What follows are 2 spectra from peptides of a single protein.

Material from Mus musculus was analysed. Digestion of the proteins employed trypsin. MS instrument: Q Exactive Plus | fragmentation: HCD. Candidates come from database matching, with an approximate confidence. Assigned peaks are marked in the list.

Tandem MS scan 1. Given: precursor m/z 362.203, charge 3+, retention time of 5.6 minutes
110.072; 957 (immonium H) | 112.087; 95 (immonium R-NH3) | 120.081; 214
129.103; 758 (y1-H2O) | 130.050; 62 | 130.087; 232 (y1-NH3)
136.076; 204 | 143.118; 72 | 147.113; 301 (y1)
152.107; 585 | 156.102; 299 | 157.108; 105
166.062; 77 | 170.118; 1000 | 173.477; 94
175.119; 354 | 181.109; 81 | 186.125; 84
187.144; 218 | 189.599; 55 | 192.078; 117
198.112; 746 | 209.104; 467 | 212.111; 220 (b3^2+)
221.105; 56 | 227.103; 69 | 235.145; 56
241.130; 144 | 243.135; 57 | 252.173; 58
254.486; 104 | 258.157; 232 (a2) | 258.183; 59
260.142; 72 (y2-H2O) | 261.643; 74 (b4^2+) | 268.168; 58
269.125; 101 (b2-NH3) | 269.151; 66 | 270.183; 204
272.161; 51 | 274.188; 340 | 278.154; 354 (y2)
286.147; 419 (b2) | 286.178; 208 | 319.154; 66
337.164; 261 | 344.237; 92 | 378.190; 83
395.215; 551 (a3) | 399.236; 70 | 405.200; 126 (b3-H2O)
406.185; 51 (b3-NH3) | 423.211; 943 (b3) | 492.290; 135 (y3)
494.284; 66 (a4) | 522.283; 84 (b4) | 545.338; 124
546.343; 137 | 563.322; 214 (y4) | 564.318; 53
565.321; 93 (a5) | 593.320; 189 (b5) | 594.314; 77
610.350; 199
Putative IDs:
1) REHVAK[hydroxyisobutyryl]MK	probable, 90%

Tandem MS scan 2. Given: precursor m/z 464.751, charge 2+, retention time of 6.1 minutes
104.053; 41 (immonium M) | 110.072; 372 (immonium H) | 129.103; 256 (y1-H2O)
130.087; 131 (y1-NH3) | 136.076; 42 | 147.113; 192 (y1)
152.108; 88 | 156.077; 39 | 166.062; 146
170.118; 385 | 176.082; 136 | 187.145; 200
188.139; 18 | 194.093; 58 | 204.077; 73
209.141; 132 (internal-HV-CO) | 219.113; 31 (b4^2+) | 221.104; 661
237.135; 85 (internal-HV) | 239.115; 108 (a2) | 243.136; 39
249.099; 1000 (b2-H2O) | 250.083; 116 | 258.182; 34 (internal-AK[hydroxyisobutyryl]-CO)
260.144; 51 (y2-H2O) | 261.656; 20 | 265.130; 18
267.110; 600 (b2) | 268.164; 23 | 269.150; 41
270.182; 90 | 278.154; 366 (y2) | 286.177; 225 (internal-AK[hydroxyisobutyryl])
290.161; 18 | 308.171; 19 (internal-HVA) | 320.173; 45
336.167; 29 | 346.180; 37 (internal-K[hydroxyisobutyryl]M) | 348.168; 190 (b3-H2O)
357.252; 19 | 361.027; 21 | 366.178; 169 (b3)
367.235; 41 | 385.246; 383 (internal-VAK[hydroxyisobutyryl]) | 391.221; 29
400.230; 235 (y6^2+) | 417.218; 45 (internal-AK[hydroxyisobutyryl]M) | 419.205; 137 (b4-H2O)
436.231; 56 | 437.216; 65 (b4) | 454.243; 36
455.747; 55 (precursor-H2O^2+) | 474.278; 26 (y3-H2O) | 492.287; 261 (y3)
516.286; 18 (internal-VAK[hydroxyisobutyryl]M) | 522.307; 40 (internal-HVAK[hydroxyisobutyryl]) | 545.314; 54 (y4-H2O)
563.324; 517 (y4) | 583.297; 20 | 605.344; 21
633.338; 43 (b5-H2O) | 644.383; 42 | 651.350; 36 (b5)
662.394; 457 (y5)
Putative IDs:
1) EHVAK[hydroxyisobutyryl]MK	probable, 90%

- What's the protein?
  Septin-7 (Septin7, O55131).

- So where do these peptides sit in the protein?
  REHVAKMK (343-350), EHVAKMK (344-350).

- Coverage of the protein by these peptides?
  8 out of 436 residues (2%).